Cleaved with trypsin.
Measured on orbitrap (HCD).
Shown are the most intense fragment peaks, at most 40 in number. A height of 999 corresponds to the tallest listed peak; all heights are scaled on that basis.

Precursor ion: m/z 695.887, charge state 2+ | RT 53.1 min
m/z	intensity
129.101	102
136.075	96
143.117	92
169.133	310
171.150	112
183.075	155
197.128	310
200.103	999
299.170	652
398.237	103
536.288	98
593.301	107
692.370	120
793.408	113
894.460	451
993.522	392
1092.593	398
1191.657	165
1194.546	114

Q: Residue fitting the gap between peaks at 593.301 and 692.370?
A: The residue matching the gap of 99.069 is valine (V), residue mass 99.068.

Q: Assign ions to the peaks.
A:
Y immonium 136.075
b2-NH3 183.075
b2 200.103
b3 299.170
b4 398.237
y4 536.288
y5 593.301
y6 692.370
y7 793.408
y8 894.460
y9 993.522
y10 1092.593
y11 1191.657

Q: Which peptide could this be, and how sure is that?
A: AQVVVTTVGPYTR (secure, 99%)

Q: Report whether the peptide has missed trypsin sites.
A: There are none.